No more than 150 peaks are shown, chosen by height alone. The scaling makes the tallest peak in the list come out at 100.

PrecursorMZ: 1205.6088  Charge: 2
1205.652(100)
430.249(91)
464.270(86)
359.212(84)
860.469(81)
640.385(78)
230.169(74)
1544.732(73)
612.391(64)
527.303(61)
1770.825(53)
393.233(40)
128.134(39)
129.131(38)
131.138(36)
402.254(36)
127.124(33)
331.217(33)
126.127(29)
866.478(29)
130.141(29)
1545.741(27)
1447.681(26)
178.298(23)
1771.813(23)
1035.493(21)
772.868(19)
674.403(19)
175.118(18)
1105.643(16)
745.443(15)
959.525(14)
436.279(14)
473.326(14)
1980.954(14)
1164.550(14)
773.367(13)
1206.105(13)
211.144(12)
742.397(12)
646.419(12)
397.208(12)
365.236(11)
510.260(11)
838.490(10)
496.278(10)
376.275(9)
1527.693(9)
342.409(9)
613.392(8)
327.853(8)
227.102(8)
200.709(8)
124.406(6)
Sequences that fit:
1. (tmt)-EAPIPEPPSVEVGGC(cam)SGLTER (confidence 90%)
Monoisotopic mass: 2409.2049 Da
Error: -0.8 ppm
Backbone bonds with an ion: 8 of 20
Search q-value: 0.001
From protein: A-kinase anchor protein 9 (Akap9, Q70FJ1)
Location: 2667-2687
Order not shown by the fragments: P5-E6, P8-E11, V12-E20
Identified fragments: 126.13 is reporter ion, 127.12 is reporter ion, 128.13 is reporter ion, 129.13 is reporter ion, 130.14 is reporter ion, 131.14 is reporter ion, 175.12 is y1, 211.14 is int(PI), 227.10 is int(PE), 230.17 is intact tag, 331.22 is a1, 359.21 is b1, 402.25 is a2, 430.25 is b2, 527.30 is b3, 612.39 is a4, 613.39 is a4 13C, 640.39 is b4, 772.87 is y15++, 773.37 is y15++ 13C, 838.49 is a6, 866.48 is b6, 1035.49 is y10, 1447.68 is y14, 1527.69 is y15-NH3, 1544.73 is y15, 1545.74 is y15 13C, 1770.83 is y17, 1980.95 is y19

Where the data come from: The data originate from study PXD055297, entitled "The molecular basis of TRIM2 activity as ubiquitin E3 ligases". The study covers Homo sapiens and Mus musculus. The proteins underwent trypsin digestion. Fragmentation technique: HCD.